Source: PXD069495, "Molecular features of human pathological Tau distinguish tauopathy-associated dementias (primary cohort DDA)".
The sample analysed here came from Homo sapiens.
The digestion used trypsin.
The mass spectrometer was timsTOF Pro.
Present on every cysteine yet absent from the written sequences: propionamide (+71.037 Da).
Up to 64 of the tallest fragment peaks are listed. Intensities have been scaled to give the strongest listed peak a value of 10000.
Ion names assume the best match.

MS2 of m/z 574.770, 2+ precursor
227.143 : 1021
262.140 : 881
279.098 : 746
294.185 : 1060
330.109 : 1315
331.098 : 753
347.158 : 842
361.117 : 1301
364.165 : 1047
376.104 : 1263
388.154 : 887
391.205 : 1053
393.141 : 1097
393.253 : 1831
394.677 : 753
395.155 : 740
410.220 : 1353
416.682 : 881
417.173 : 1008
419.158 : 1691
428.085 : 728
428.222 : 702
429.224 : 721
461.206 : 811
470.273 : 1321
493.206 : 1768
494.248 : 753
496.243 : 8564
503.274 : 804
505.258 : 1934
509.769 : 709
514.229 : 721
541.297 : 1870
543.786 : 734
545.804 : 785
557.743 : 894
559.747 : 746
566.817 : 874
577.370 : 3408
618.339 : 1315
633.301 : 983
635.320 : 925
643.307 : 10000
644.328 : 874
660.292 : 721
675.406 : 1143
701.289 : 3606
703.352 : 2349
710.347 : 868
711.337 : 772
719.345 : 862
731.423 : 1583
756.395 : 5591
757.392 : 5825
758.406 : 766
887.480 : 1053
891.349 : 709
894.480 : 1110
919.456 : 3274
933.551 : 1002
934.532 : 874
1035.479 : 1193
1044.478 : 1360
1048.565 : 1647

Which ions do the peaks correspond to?
y_2 +DK (262.140), y_4 +SF (496.243), y_5 +F (643.307), y_6 +I (756.395), y_7 +Y (919.456), b_3 +NDY (393.141)

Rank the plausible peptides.
NDYIFSFDK - 99%

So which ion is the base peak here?
The identity of the m/z 643.307 peak is y_5: the last 5 residues (FSFDK), charge 1+.

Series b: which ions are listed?
b3.

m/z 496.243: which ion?
The ion observed at m/z 496.243 is y_4. It represents the last 4 residues (SFDK), charge 1+.